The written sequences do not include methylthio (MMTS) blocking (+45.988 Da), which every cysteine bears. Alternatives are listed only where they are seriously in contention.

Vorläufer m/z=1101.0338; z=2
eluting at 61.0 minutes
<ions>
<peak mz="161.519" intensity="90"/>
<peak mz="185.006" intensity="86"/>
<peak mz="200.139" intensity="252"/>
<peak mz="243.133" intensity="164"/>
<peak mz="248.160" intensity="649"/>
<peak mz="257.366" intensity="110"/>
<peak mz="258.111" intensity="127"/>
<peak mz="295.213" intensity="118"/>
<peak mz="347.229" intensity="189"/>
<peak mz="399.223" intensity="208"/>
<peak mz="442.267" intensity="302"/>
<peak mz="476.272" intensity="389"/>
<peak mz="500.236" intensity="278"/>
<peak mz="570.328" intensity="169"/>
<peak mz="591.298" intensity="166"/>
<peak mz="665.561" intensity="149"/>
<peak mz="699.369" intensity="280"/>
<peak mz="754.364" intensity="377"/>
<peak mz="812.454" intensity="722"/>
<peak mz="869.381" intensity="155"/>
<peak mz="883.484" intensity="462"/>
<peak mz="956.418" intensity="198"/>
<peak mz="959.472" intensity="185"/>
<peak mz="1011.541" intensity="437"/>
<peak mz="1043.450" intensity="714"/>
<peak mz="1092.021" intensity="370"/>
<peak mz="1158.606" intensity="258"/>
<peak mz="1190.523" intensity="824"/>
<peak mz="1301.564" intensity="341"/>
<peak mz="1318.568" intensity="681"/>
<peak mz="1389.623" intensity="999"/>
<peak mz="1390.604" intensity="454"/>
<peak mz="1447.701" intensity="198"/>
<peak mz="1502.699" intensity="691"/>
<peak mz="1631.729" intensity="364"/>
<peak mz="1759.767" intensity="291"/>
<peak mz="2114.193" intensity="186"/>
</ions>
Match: AKLEQELAQFSSDYDEVTK
Confidence: near certain, 99%
Close rivals: none
Monoisotopic mass: 2200.0536 Da; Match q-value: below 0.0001; Organism: Diaphorina citri; Measured neutral mass: 2200.053 Da; Order not shown by the fragments: A1-K2, L3-E4, T18-K19
Labelled peaks: 248.160 = y2 | 347.229 = y3 | 476.272 = y4 | 591.298 = y5 | 754.364 = y6 | 869.381 = y7 | 956.418 = y8 | 1043.450 = y9 | 1190.523 = y10 | 1318.568 = y11 | 1389.623 = y12 | 1502.699 = y13 | 1631.729 = y14 | 1759.767 = y15 | 200.139 = b2 | 442.267 = b4 | 570.328 = b5 | 699.369 = b6 | 812.454 = b7 | 883.484 = b8 | 1011.541 = b9 | 1158.606 = b10 | 1447.701 = b13 | 1301.564 = y11-NH3 | 295.213 = b3-H2O | 1092.021 = p-H2O(2+) | 243.133 = int. LE | 500.236 = int. LEQE

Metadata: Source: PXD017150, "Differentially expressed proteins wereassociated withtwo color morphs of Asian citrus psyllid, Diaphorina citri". Sample organism: Diaphorina citri. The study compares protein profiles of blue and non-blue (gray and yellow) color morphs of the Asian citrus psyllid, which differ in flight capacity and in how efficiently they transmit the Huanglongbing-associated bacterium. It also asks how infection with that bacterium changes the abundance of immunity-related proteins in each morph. Whole psyllids cryoground, TCA/acetone precipitation, urea/TEAB resuspension, DTT reduction, MMTS alkylation, trypsin digestion, MCX SPE cleanup; LC-MS/MS on a Q Exactive. Proteins were subjected to digestion with trypsin. The measurements were made on Q Exactive.